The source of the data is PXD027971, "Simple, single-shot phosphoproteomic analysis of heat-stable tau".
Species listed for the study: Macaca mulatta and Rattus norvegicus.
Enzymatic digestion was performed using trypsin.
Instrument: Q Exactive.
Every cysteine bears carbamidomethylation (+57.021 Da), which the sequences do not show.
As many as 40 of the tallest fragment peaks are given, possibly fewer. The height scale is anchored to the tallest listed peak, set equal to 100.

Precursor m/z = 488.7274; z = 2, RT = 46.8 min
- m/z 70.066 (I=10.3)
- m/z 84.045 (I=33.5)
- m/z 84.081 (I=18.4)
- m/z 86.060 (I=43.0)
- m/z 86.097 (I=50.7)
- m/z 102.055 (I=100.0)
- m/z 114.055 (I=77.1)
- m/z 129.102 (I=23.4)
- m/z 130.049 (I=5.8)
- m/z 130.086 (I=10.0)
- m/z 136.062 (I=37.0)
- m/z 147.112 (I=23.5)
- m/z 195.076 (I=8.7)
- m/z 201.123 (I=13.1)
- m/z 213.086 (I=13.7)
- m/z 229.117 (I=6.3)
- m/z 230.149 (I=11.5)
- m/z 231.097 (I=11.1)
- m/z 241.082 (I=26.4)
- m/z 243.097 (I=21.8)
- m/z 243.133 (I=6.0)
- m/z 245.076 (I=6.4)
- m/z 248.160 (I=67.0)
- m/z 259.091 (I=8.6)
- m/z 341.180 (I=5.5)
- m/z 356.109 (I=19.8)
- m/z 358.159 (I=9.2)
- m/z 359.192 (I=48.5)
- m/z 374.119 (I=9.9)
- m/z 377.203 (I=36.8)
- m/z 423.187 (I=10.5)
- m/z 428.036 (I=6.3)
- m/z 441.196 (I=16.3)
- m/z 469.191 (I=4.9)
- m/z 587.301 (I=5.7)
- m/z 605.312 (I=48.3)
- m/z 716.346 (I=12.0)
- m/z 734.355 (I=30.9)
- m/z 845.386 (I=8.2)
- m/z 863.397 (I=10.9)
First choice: [+42.0106]-AEEDIETK (prob. 99%)
Calculated mass: 975.4397 Da | Precursor mass error: +0.6 ppm | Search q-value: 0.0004 | Order not shown by the fragments: D4-I5
Assignments:
y1: 147.112
y2: 248.160
y3: 377.203
y5: 605.312
y6: 734.355
y7: 863.397
b1: 114.055
b2: 243.097
y1-H2O: 129.102
y1-NH3: 130.086
y2-H2O: 230.149
y3-H2O: 359.192
y5-H2O: 587.301
y6-H2O: 716.346
y7-H2O: 845.386
a1: 86.060
int(DI-CO): 201.123
int(ET-H2O): 213.086
int(DI): 229.117
int(ET): 231.097
int(EE-H2O): 241.082
int(IE): 243.133
int(ED): 245.076
int(EE): 259.091
int(EED-H2O): 356.109
int(EDI): 358.159
int(EED): 374.119
imm(E-H2O): 84.045
imm(K-NH3): 84.081
imm(L/I): 86.097
imm(E): 102.055